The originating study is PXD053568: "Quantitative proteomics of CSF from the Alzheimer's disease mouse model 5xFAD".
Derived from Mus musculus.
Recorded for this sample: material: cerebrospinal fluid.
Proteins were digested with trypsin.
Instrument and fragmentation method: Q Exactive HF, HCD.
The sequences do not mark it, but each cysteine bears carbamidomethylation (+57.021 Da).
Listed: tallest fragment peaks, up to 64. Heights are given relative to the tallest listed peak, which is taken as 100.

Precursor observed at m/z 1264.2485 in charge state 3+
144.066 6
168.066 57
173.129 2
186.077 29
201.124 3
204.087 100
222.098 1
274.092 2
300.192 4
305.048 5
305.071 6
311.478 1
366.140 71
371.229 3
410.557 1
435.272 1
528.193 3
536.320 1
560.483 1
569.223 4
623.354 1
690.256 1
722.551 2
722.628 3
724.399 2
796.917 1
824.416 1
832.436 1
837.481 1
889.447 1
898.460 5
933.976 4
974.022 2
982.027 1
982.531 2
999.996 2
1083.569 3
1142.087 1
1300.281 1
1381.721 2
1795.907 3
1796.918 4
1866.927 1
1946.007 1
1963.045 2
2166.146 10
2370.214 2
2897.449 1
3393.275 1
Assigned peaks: 435.272 (y3 +FLR), 536.320 (y4 +T), 623.354 (y5 +S), 724.399 (y6 +T), 837.481 (y7 +L), 796.917 (y15²⁺), 832.436 (y16²⁺ +A), 201.124 (b2 +TV), 300.192 (b3 +V), 371.229 (b4 +A), 824.416 (b9-H2O), 173.129 (a2), 144.066 (ox HexNAc fragment), 168.066 (ox HexNAc-2H2O), 186.077 (ox HexNAc-H2O), 204.087 (ox HexNAc), 366.140 (ox HexHexNAc), 528.193 (ox Hex2HexNAc), 982.027 (Y0²⁺), 1083.569 (Y1²⁺), 1963.045 (Y0), 2166.146 (Y1), 982.531 (Y0²⁺ M+1)
Proposed peptide: TVVAPSTEGGLN(+1825.66)LTSTFLR with an M+2 precursor
ID confidence: fairly high, 90%
Molecular formula: C156H258N28O79 | Calculated mass: 3787.7032 Da | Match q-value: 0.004 | Protein's organism: Mus musculus | Neutral mass: 3789.724 Da (M+2 peak)